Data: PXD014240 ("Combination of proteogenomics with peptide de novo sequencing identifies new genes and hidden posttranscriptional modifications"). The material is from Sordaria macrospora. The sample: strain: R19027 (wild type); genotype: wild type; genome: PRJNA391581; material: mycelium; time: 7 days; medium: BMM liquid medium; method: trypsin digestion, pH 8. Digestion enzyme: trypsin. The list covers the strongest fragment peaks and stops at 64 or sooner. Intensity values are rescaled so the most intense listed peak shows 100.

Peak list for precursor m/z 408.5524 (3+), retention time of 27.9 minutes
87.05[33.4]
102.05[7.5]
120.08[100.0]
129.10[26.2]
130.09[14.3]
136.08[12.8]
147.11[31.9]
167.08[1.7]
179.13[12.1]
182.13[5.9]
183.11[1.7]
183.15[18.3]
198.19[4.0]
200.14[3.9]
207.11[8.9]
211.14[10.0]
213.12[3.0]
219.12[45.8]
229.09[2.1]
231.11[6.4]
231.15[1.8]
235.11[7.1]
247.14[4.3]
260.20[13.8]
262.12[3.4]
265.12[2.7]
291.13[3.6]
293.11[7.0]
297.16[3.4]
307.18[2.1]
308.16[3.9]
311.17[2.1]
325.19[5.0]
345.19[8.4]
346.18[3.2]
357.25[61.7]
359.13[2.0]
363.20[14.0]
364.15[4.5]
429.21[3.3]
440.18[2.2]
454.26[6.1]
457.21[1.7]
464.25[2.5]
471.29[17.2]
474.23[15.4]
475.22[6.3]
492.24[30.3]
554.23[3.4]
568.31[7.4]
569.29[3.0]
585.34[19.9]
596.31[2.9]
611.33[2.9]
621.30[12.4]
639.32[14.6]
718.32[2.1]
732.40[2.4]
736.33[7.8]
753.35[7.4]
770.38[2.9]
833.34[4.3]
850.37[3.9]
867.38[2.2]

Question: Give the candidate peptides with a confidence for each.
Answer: KAYEFNNPLK
Certainty: very strong, 99%

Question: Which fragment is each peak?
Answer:
| m/z | ion |
|---|---|
| 120.08 | imm F |
| 357.25 | y3 |
| 87.05 | imm N |
| 147.11 | y1 |
| 492.24 | b4 |
| 129.10 | y1-H2O |
| 585.34 | y5 |
| 183.15 | internal PL-CO |
| 471.29 | y4 |
| 474.23 | b4-H2O |
| 639.32 | b5 |
| 130.09 | y1-NH3 |
| 363.20 | b3 |
| 260.20 | y2 |
| 136.08 | imm Y |
| 621.30 | b5-H2O |
| 179.13 | y3++ |
| 211.14 | internal PL |
| 207.11 | internal AY-CO |
| 345.19 | b3-H2O |
| 736.33 | b6-NH3 |
| 102.05 | imm E |
| 568.31 | y5-NH3 |
| 753.35 | b6 |
| 235.11 | internal AY |
| 293.11 | internal YE |
| 475.22 | b4-NH3 |
| 454.26 | y4-NH3 |
| 182.13 | b2-H2O |
| 325.19 | internal NPL |
| 364.15 | internal AYE |
| 850.37 | b7-NH3 |
| 200.14 | b2 |
| 554.23 | internal YEFN |
| 262.12 | internal FN |
| 346.18 | b3-NH3 |
| 265.12 | internal YE-CO |
| 464.25 | a4 |
| 732.40 | y6 |
| 440.18 | internal YEF |
| 229.09 | internal NN |
| 183.11 | b2-NH3 |

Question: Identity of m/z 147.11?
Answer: mz=147.11; ion=y1; description=the last residue (K), charge 1+

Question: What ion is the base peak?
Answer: The ion imm F accounts for m/z 120.08: the immonium ion of phenylalanine.

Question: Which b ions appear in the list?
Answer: b2, b3, b4, b5 and b6.

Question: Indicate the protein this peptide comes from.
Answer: Alpha-mannosidase (SMACR_00353, A0A8S8ZHH8), residues 956 to 965.